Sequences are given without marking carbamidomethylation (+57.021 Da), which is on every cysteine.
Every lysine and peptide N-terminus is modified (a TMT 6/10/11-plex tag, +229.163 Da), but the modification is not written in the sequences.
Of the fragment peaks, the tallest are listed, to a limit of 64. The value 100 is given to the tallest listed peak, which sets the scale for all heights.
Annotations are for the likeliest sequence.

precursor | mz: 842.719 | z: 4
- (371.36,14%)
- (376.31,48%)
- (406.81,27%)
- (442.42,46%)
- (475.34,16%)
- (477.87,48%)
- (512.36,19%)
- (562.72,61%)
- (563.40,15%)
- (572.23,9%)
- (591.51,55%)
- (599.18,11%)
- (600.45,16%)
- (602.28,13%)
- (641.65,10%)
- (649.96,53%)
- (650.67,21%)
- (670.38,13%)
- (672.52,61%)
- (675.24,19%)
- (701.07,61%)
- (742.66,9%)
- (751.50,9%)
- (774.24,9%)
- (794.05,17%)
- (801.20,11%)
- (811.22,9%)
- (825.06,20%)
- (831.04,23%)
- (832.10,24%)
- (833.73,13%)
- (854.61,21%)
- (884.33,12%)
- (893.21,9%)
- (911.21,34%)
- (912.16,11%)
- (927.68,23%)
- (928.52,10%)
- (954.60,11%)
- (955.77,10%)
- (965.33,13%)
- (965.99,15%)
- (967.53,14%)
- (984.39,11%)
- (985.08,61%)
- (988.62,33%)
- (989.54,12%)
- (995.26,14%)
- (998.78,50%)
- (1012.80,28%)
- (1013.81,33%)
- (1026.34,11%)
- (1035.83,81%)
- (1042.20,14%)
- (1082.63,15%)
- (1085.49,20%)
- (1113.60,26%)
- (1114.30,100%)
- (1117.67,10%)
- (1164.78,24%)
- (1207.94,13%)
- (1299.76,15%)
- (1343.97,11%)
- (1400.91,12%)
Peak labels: {"376.31": "y1", "442.42": "b9++", "475.34": "y2", "477.87": "b10++", "599.18": "b5", "649.96": "b14++", "670.38": "b6", "672.52": "y10++", "701.07": "y11++", "831.04": "y13++", "854.61": "b19++", "911.21": "b20++", "954.60": "b10", "988.62": "y7", "989.54": "y7 isotope", "1035.83": "y18++", "1085.49": "y19++", "1113.60": "y20++", "1117.67": "y8", "1207.94": "y22++", "1343.97": "y10", "1400.91": "y11"}
Top hit: VGAAAAAAAASTGVPAAVALFGPEEPSTDLVK
Est. probability: 0.90
Next best: -
Mods: only the fixed ones
Elemental formula: C145[13C]8H249N35[15N]2O47
Calculated monoisotopic mass: 3366.8441 Da
Share of listed intensity explained: 43%
Backbone bonds with an ion: 15 of 31
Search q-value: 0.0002
Protein: Vacuolar protein sorting-associated protein 13C (PAPYR_3398, A0ABQ8UUH1)
Protein positions: 1222-1253
Measured neutral mass: 3366.847 Da
Residues whose order the peaks leave open: V1-A5, S11-T12, P15-A19, P23-E24, P26-L30

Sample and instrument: Sample: Paratrimastix pyriformis. Sample conditions: material: cells; tmt channels: differential centrifugation subcellular fractions (LOPIT). For digestion, trypsin was used. The fragmentation method was CID, and the measurements were made on Orbitrap Fusion. Low-resolution MS/MS; allow 0.5 m/z on fragment masses.